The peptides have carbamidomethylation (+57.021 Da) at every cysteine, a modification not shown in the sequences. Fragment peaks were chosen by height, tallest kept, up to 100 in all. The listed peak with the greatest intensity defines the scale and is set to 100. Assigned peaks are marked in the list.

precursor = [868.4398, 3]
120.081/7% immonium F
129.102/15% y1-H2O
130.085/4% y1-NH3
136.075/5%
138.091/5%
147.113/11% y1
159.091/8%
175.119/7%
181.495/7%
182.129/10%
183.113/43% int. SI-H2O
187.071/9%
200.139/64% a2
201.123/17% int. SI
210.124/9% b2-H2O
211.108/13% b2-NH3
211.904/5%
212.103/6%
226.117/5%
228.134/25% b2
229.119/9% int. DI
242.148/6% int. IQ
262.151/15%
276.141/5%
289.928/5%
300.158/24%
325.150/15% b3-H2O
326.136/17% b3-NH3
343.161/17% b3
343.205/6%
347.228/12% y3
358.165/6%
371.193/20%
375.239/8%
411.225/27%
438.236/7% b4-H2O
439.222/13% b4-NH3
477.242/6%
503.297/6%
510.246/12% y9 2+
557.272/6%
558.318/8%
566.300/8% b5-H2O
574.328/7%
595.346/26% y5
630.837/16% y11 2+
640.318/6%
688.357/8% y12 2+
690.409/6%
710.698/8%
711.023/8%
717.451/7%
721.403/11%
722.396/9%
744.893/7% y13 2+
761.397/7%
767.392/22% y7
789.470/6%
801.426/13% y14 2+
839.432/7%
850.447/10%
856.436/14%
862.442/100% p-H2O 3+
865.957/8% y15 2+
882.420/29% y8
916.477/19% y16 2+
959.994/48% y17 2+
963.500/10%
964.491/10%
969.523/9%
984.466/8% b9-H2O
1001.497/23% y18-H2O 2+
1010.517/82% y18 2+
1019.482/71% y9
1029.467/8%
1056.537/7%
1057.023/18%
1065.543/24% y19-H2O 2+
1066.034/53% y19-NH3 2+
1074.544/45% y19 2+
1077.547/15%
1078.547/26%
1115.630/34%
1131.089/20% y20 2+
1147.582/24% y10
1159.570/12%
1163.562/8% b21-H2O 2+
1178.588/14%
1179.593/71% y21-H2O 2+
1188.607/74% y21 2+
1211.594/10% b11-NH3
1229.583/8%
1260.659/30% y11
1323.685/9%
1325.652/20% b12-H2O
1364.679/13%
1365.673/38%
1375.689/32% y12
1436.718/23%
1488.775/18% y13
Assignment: QVDIQTSTELLDLKHDGDTFSIK [very likely, 90%]
Molecular formula: C113H183N29O41
Calculated mass: 2602.3126 Da
Precursor error: -5.8 ppm
Explained intensity: 69%
Backbone bonds with an ion: 18 of 22
From protein: FAD Malate-dehydrogenase (MDH-FAD) (TGME49_288500, S8GHC9)
Position in protein: 285-307
Protein's organism: Toxoplasma gondii

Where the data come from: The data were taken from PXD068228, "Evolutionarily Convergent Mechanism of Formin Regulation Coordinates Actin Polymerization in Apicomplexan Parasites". Species: Toxoplasma gondii ME49. Sample conditions: strain: ME49; extract: in-gel tryptic digest. Protein cleavage by trypsin. These spectra were measured on Orbitrap Eclipse.